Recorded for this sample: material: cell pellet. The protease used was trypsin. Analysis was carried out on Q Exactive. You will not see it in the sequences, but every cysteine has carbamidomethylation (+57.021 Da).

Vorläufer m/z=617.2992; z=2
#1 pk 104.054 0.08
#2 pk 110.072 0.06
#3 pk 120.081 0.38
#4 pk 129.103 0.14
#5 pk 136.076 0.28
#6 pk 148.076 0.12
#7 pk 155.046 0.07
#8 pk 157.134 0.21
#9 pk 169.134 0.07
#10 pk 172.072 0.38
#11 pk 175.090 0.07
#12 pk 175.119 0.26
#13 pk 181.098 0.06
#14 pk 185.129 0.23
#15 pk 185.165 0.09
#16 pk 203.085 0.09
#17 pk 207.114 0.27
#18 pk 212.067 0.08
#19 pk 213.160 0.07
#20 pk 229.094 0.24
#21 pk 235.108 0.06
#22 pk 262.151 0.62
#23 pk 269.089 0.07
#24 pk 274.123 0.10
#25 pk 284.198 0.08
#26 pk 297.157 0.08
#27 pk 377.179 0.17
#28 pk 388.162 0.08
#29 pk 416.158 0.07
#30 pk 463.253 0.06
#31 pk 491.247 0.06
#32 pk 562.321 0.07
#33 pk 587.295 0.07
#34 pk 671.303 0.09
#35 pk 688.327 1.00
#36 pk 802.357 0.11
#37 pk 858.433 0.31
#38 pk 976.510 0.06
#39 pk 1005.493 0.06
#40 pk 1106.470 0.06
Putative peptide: NGGFGLPVDDSR
Conf.: 99%
Alternatives: none close
Modifications: none; Chemical formula: C52H80N16O19; Theoretical neutral mass: 1232.5786 Da; Observed mass: 1232.584 Da
Fragment annotation:
175.119 y1
262.151 y2
377.179 y3
688.327 y6
858.433 y8
1005.493 y9
172.072 b2
229.094 b3
671.303 y6-17
155.046 b2-17
212.067 b3-17
416.158 b5-17
120.081 imm. F